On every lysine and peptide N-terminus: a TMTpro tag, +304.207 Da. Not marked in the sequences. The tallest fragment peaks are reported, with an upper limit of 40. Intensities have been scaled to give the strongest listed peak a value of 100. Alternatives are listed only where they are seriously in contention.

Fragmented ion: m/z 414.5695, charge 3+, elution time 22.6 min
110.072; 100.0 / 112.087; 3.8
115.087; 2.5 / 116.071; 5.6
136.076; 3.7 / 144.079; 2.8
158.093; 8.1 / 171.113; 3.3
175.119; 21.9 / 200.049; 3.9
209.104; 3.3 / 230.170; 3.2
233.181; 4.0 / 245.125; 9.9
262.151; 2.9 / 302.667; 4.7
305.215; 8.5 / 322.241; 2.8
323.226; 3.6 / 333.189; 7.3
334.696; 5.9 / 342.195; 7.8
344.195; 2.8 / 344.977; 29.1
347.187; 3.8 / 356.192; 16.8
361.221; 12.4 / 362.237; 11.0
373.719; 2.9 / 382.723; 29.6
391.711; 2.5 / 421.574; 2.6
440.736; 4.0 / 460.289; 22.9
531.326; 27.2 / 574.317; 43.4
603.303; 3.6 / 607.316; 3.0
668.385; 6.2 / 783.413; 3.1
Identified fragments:
* 175.119 = y1 +R
* 262.151 = y2 +S
* 361.221 = y3 +V
* 460.289 = y4 +V
* 531.326 = y5 +A
* 668.385 = y6 +H
* 334.696 = y6++
* 783.413 = y7 +N[+0.9840]
* 440.736 = y8++ +P
* 362.237 = b1 +G
* 574.317 = b3 +PN[+0.9840]
* 356.192 = b4++ +H
* 391.711 = b5++ +A
* 158.093 = y1-NH3
* 245.125 = y2-NH3
* 344.195 = y3-NH3
* 347.187 = b4-H2O++
* 171.113 = int. AV
* 209.104 = int. HA
* 110.072 = H immonium
* 112.087 = R-NH3 immonium
* 305.215 = intact tag
Candidate: GPN[+0.9840]HAVVSR [secure, 99%]
PTMs: deamidation on N3
Molecular formula: C47[13C]7H89N15[15N]2O16
Backbone bonds with an ion: 8 of 8
Source protein: Serotransferrin (TF, Q29443)
Protein positions: 608-616
Protein's organism: Bos taurus
Precursor neutral mass: 1240.687 Da
Order not shown by the fragments: none

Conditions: The material is from Mus musculus. Proteins were proteolysed with trypsin. MS2 spectra: HCD, acquired on Q Exactive HF-X.